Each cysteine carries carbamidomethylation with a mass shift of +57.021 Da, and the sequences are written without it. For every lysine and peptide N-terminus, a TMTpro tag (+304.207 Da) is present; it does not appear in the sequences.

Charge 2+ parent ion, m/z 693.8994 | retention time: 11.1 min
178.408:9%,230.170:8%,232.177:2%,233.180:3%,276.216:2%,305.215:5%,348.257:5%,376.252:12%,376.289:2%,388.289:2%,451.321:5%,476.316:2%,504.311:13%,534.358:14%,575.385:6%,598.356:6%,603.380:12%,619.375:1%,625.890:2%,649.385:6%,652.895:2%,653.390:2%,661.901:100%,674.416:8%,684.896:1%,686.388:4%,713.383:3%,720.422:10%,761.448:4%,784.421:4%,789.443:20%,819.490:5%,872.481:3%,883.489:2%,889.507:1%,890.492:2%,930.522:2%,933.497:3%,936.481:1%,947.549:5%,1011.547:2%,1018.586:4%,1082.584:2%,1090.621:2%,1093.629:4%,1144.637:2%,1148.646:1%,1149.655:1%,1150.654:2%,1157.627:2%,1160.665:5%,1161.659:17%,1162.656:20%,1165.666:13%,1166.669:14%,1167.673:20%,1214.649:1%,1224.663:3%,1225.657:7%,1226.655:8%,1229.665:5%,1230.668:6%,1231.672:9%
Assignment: AQVADM[+15.9949]K (0.99)
PTMs: oxidation on M6 | Molecular formula: C47[13C]14H105N11[15N]4O18S | Error: +0.6 ppm | Explained intensity: 57% | Bond coverage: 6 of 6 | Termini: one end was not made by the enzyme | Order not fixed by the main ion series: none
Peak assignments: whole tag at 305.215, a1 at 348.257, b1 at 376.252, y1 at 451.321, a2 at 476.316, b2 at 504.311, y2-CH4SO at 534.358, a3 at 575.385, y2 at 598.356, b3 at 603.380, y3-CH4SO at 649.385, parent-CH4SO++ at 661.901, b4 at 674.416, parent-H2O++ at 684.896, y3 at 713.383, y4-CH4SO at 720.422, a5 at 761.448, y4 at 784.421, b5 at 789.443, y5-CH4SO at 819.490, b6-CH4SO at 872.481, y5 at 883.489, b6 at 936.481, y6-CH4SO at 947.549, y6 at 1011.547

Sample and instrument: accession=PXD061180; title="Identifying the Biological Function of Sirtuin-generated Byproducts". Sampled organism(s): Homo sapiens. The sample: strain: HCT116; material: cell lysate; extract: soluble fraction after 48-58 °C heat gradient; multiplexed treatments: water control, O-acetyl-ADP-ribose, ADP-ribose, nicotinamide, NAD, AMP (1 mM each). The peptides result from digestion with trypsin. Instrument used: Orbitrap Fusion Lumos. Fragmentation used: HCD.